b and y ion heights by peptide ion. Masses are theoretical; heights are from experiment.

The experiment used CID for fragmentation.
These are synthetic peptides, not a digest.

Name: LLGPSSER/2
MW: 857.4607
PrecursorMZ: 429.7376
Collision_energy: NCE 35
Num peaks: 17
175.119 1 y1
227.175 28 b2
239.616 1 y4^2
284.197 6 b3
288.143 2 y5^2
304.162 1 y2
316.654 10 y6^2
373.196 4 y7^2
381.250 1 b4
391.194 1 y3
468.282 1 b5
478.226 1 y4
555.314 1 b6
575.278 10 y5
632.300 100 y6
684.356 1 b7
745.384 3 y7

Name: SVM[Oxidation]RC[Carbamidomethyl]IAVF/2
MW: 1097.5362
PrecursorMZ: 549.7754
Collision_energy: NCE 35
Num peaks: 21
166.086 5 y1
187.108 1 b2
265.155 13 y2
325.641 1 b5^2
334.143 1 b3
336.192 3 y3
382.183 1 b6^2
383.207 1 y6^2
417.702 28 b7^2
449.276 2 y4
456.725 1 y7^2
467.236 100 b8^2
490.244 2 b4
506.259 1 y8^2
609.307 1 y5
650.275 1 b5
763.359 11 b6
765.408 1 y6
834.396 38 b7
912.443 2 y7
933.464 19 b8

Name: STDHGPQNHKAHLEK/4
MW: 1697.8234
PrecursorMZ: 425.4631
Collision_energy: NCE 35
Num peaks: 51
147.113 6 y1
176.104 1 y4^3
189.087 7 b2
195.123 2 y3^2
199.783 1 y5^3
221.090 2 b4^2
249.601 1 b5^2
263.653 4 y4^2
276.155 4 y2
288.168 6 y7^3
298.127 2 b6^2
299.171 3 y5^2
304.114 4 b3
325.474 3 b9^3
326.182 5 y8^3
362.156 9 b7^2
363.219 10 y6^2
368.172 5 b10^3
389.239 12 y3
391.851 40 b11^3
401.219 21 y10^3
419.178 46 b8^2
420.227 15 y11^3
431.748 5 y7^2
437.538 11 b12^3
441.173 6 b4
465.913 49 y12^3
475.232 11 b13^3
487.707 9 b9^2
488.770 22 y8^2
504.255 100 y13^3
518.247 43 b14^3
526.298 9 y4
537.938 52 y14^3
551.755 7 b10^2
552.799 4 y9^2
587.273 3 b11^2
595.247 2 b6
597.336 8 y5
601.325 7 y10^2
629.836 18 y11^2
655.803 4 b12^2
698.366 1 y12^2
712.345 3 b13^2
723.306 1 b7
725.430 3 y6
806.403 1 y14^2
837.349 1 b8
862.489 1 y7
974.407 1 b9
976.532 1 y8

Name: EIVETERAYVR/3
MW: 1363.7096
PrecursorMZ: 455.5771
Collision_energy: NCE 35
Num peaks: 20
175.119 1 y1
219.129 1 y3^2
243.134 1 b2
254.648 1 y4^2
274.187 2 y2
332.698 5 y5^2
342.202 1 b3
397.219 9 y6^2
429.222 1 b7^2
437.251 7 y3
447.743 56 y7^2
471.245 1 b4
508.288 5 y4
512.265 100 y8^2
546.272 1 b9^2
561.799 23 y9^2
572.293 1 b5
618.341 1 y10^2
664.389 1 y5
701.335 1 b6

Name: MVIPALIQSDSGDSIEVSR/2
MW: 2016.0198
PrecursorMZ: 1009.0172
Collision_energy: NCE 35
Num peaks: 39
344.200 1 b3
361.219 2 y3
441.253 1 b4
475.233 1 y9^2
490.262 5 y4
512.290 2 b5
603.346 1 y5
625.374 7 b6
640.292 1 y12^2
690.378 5 y6
696.834 1 y13^2
738.458 7 b7
753.376 2 y14^2
788.894 1 y15^2
805.405 2 y7
837.421 100 y16^2
862.427 4 y8
866.517 6 b8
893.963 21 y17^2
943.497 1 y18^2
949.458 7 y9
953.549 4 b9
1064.485 7 y10
1068.576 3 b10
1151.517 15 y11
1155.608 2 b11
1212.629 1 b12
1279.576 19 y12
1327.656 2 b13
1392.660 14 y13
1414.688 1 b14
1505.744 4 y14
1527.772 4 b15
1576.781 1 y15
1656.815 3 b16
1673.834 13 y16
1755.883 4 b17
1786.918 1 y17
1842.915 1 b18

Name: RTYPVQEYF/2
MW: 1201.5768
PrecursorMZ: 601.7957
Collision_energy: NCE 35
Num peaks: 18
258.156 2 b2
259.640 1 b4^2
309.174 1 b5^2
329.150 17 y2
373.203 2 b6^2
421.219 21 b3
437.725 23 b7^2
458.192 6 y3
518.272 2 b4
519.256 100 b8^2
586.251 8 y4
617.341 15 b5
685.319 1 y5
745.399 18 b6
782.372 17 y6
874.442 48 b7
945.435 2 y7
1037.505 23 b8

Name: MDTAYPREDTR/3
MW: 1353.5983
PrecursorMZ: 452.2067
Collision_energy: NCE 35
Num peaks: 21
175.119 1 y1
247.075 19 b2
260.622 1 y4^2
276.167 39 y2
348.122 3 b3
387.199 7 y6^2
391.194 1 y3
418.192 1 b7^2
419.159 2 b4
468.730 21 y7^2
482.713 1 b8^2
504.249 19 y8^2
520.236 1 y4
540.227 14 b9^2
554.773 100 y9^2
582.223 3 b5
590.751 1 b10^2
612.286 99 y10^2
676.337 1 y5
773.390 1 y6
835.377 1 b7

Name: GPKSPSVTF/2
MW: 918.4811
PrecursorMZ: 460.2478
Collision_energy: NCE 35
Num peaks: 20
155.081 1 b2
166.086 35 y1
185.608 1 b4^2
234.134 1 b5^2
267.134 75 y2
283.176 8 b3
327.184 3 b7^2
366.202 2 y3
370.208 4 b4
377.708 100 b8^2
383.211 1 y7^2
431.737 1 y8^2
453.234 1 y4
467.261 1 b5
550.287 4 y5
554.293 4 b6
637.319 11 y6
653.362 96 b7
754.409 71 b8
765.414 3 y7

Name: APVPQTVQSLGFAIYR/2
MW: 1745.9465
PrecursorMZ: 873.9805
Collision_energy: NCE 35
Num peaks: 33
268.166 1 b3
338.182 3 y2
365.218 1 b4
451.266 2 y3
463.758 1 y8^2
493.277 1 b5
522.303 3 y4
527.788 1 y9^2
577.322 1 y10^2
594.325 1 b6
669.372 2 y5
691.875 1 y12^2
693.393 2 b7
726.393 11 y6
740.401 100 y13^2
789.936 13 y14^2
821.452 2 b8
838.462 3 y15^2
839.477 4 y7
908.484 1 b9
926.509 8 y8
1021.568 6 b10
1054.568 11 y9
1078.589 1 b11
1153.636 4 y10
1225.658 1 b12
1254.684 8 y11
1296.695 1 b13
1382.743 1 y12
1409.779 1 b14
1479.795 11 y13
1572.842 1 b15
1578.864 1 y14